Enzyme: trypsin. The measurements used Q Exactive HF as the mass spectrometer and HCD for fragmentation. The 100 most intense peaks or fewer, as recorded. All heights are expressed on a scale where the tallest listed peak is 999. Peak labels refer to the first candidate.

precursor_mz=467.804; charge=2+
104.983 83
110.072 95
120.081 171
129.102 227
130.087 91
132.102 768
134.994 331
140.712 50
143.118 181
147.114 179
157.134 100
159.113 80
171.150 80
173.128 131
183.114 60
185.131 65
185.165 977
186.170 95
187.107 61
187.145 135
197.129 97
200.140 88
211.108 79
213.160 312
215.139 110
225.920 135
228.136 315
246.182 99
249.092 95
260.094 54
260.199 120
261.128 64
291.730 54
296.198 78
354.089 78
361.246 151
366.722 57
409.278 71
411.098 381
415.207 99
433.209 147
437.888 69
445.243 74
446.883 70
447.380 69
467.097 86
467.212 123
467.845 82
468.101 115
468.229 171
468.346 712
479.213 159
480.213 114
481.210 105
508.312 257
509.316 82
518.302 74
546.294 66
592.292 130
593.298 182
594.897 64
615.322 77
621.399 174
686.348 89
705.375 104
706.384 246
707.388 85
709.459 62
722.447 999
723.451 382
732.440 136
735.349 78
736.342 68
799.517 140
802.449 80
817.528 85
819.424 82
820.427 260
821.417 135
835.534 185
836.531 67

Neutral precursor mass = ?
In daltons, 933.593, from (m/z − 1.00728) × 2.

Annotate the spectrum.
722.447 -> y6 | 185.165 -> a2 | 723.451 -> y6 isotope | 213.160 -> b2 | 508.312 -> y4 | 129.102 -> y1-H2O | 835.534 -> y7 | 147.114 -> y1 | 621.399 -> y5 | 120.081 -> Imm-F | 361.246 -> y3 | 260.199 -> y2 | 186.170 -> a2 isotope | 130.087 -> y1-NH3 | 817.528 -> y7-H2O | 509.316 -> y4 isotope | 296.198 -> b3-H2O | 409.278 -> b4-H2O | 836.531 -> y7 isotope

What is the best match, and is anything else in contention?
1. VLTLFTLK	very high, 99%

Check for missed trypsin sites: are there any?
Zero.

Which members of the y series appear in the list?
y1, y2, y3, y4, y5, y6 and y7.